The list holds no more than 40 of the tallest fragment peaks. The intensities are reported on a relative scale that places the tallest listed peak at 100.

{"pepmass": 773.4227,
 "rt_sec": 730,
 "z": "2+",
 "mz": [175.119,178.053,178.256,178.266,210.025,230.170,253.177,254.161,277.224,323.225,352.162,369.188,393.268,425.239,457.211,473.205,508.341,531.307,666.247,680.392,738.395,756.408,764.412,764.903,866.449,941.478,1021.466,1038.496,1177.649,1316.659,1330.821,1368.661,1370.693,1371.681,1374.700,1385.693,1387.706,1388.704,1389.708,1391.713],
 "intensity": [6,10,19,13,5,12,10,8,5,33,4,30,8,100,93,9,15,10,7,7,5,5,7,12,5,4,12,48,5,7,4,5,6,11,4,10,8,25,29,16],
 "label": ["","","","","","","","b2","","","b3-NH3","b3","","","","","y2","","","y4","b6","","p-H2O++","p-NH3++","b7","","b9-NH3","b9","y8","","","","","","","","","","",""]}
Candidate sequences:
#1 RPDQQLQGDGK[TMTpro]	99%
Mods: a TMTpro tag on K11
Molecular formula: C58[13C]7H109N19[15N]2O22
Precursor mass error: +5.0 ppm
Intensity explained: 25%
Bond coverage: 5 of 10
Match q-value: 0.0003
Protein match: SERPINE1 mRNA-binding protein 1 (Serbp1, Q9CY58)
Protein positions: 112-122
Protein's organism: Mus musculus
Observed mass: 1544.831 Da
Order not fixed by the main ion series: R1-P2, Q4-L6, G8-D9, G10-K11

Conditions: The analysed material came from Mus musculus. The sample: material: heart. The proteins were cleaved with trypsin. The measurements used Orbitrap Fusion Lumos as the mass spectrometer and HCD for fragmentation.